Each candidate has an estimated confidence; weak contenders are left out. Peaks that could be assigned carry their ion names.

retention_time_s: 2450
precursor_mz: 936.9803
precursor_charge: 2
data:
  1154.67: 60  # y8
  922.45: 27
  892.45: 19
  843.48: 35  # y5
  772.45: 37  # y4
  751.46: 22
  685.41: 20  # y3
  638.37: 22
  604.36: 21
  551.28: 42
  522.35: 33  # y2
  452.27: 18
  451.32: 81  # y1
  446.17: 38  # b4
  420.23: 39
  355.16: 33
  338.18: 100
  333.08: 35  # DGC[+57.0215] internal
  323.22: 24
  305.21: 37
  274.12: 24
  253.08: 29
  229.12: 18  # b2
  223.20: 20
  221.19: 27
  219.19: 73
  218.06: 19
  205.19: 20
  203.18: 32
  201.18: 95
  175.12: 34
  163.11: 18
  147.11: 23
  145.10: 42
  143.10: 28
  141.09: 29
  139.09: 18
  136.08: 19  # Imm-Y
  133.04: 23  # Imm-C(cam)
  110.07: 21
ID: LDGC[+57.0215]LC[+57.0215]PTLASYAK[+304.2054]
Reliability: confident
Formula: C74[13C]7H133N20[15N]O25S2
Monoisotopic mass: 1871.9428 Da
Precursor error: +1.7 ppm
Matched intensity: 30%
Bond coverage: 8 of 13
Protein's organism: Penaeus vannamei

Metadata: The sample originates from Penaeus vannamei. Digested with trypsin. For these measurements the instrument was Q Exactive HF.